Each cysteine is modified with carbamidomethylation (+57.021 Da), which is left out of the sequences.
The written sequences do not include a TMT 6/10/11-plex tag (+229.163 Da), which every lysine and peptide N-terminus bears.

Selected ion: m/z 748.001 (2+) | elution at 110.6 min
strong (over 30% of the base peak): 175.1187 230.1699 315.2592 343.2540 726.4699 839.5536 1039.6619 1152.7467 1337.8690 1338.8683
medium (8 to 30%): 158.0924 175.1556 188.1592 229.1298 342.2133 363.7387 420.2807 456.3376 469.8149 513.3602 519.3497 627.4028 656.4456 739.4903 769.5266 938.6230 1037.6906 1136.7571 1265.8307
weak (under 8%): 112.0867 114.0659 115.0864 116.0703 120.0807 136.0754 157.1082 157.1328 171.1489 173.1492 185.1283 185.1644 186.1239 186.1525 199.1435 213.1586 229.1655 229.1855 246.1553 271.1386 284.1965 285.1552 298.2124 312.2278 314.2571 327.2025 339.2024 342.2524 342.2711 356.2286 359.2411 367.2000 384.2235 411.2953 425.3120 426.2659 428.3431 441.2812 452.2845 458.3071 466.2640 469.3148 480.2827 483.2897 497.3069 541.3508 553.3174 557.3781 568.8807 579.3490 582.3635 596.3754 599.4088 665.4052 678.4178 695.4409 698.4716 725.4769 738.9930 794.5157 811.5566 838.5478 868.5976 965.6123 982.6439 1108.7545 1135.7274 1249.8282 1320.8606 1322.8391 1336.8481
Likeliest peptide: LLGNVLVVVLAR
Assignment confidence: firm, 99%
Modifications: only the fixed ones
Formula: C67[13C]4H128N17[15N]O16
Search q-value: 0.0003
Neutral mass: 1493.987 Da
Marked peaks: 112.0867 -> imm(R-NH3) | 157.1082 -> y_1-H2O | 157.1328 -> internal-LA-CO | 158.0924 -> y_1-NH3 | 171.1489 -> internal-VV-CO | 175.1187 -> y_1 | 185.1283 -> internal-LA | 185.1644 -> internal-VL-CO | 199.1435 -> internal-VV | 213.1586 -> internal-VL | 229.1298 -> y_2-NH3 | 230.1699 -> whole tag | 246.1553 -> y_2 | 271.1386 -> internal-GNV | 284.1965 -> internal-VLA | 285.1552 -> internal-LGN | 298.2124 -> internal-VVV | 312.2278 -> internal-VLV | 315.2592 -> a_1 | 327.2025 -> internal-NVL | 342.2133 -> y_3-NH3 | 343.2540 -> b_1 | 359.2411 -> y_3 | 384.2235 -> internal-LGNV | 411.2953 -> internal-VLVV | 428.3431 -> a_2 | 441.2812 -> y_4-NH3 | 456.3376 -> b_2 | 458.3071 -> y_4 | 513.3602 -> b_3 | 557.3781 -> y_5 | 599.4088 -> a_4 | 627.4028 -> b_4 | 656.4456 -> y_6 | 698.4716 -> a_5 | 726.4699 -> b_5 | 738.9930 -> parent-H2O^2 | 739.4903 -> parent-NH3^2 | 769.5266 -> y_7 | 811.5566 -> a_6 | 839.5536 -> b_6 | 868.5976 -> y_8 | 938.6230 -> b_7 | 965.6123 -> y_9-NH3 | 982.6439 -> y_9 | 1037.6906 -> b_8 | 1039.6619 -> y_10 | 1135.7274 -> y_11-NH3 | 1136.7571 -> b_9 | 1152.7467 -> y_11

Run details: The biological material was derived from Bos taurus. Recorded for this sample: material: serum; time: 12-24 h after calving; mixed groups: retained placenta and physiologic puerperium samples plus pooled internal standard. Enzyme: trypsin. MS used: Q Exactive.